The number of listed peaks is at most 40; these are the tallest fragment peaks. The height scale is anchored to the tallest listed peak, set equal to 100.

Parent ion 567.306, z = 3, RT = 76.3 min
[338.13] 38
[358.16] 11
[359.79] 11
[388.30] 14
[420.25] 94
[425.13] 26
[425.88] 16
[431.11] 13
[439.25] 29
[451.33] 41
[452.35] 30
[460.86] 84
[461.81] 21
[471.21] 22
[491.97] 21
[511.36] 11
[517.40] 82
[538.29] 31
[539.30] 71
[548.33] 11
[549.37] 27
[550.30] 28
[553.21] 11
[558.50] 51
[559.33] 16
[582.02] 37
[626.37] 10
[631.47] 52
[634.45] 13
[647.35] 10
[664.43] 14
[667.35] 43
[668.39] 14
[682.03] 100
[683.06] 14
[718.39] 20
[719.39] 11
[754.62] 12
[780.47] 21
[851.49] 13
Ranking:
#1 (+304.21)-N(+0.98)NIAMALEVTYR - 0.80
#2 (+304.21)-NN(+0.98)IAMALEVTYR - 0.20
From protein: ATP synthase peripheral stalk subunit b, mitochondrial (ATP5PB, P24539) | Taxon: Homo sapiens
Fragment annotation (best match): 338.13: y(2), 439.25: y(3), 538.29: y(4), 667.35: y(5), 780.47: y(6), 851.49: y(7), 491.97: y(8) 2+, 420.25: b(1), 647.35: b(3), 718.39: b(4), 460.86: b(6) 2+, 517.40: b(7) 2+, 582.02: b(8) 2+, 631.47: b(9) 2+, 682.03: b(10) 2+, 754.62: b(11)-H2O 2+, 668.39: y(5) iso1, 719.39: b(4) iso1

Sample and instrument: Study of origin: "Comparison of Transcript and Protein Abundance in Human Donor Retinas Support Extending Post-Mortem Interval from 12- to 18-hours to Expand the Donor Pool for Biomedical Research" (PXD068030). This sample is of Homo sapiens origin. Sample details: material: retina (macular punch inferior to fovea); mixed in multiplex: post-mortem interval 12 h and 18 h, 7 donors; fraction: high pH fraction 23% acetonitrile. Cleaved with trypsin. These are CID spectra acquired on Orbitrap Eclipse. Low-resolution MS/MS; allow 0.5 m/z on fragment masses.